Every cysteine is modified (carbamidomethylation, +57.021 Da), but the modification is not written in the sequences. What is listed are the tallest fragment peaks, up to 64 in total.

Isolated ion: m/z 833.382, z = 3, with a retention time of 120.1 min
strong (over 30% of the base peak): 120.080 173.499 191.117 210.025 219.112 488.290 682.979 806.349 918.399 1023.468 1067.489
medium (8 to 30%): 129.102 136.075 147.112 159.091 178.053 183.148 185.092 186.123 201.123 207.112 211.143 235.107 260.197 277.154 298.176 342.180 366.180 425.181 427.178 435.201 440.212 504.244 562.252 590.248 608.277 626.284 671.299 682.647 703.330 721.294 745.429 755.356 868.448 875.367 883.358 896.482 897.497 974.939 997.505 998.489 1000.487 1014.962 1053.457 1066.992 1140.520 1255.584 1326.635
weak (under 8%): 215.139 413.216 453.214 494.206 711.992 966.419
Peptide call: FAFSPLSEEDEEDEQKEPMLK
Match confidence: 90%
Mods: none; Molecular formula: C109H164N24O41S; Intensity explained: 55%; Bonds covered: 9 of 20; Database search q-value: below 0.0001; Protein's organism: Mus musculus; Neutral mass: 2497.124 Da; Stretches of unproven order: F1-A2, S7-Q15, K16-E17, P18-M19
Matched peaks: 120.08 imm F | 1023.47 y17++ | 219.11 b2 | 191.12 a2 | 918.40 y15++ | 488.29 y4 | 1067.49 y18++ isotope | 1066.99 y18++ | 183.15 internal PL-CO | 1140.52 y19++ | 974.94 y16++ | 129.10 y1-H2O | 235.11 internal FS | 147.11 y1 | 366.18 b3 | 211.14 internal PL | 207.11 internal FS-CO | 260.20 y2 | 1014.96 y17-NH3++ | 298.18 internal SPL | 745.43 y6 | 201.12 internal LS | 185.09 internal SP | 435.20 b4-H2O | 966.42 y16-NH3++ | 453.21 b4

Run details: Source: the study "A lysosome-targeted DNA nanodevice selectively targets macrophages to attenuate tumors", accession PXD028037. Organism: Mus musculus. Peptides were produced with trypsin as the protease. Acquired on Orbitrap Fusion Lumos with HCD.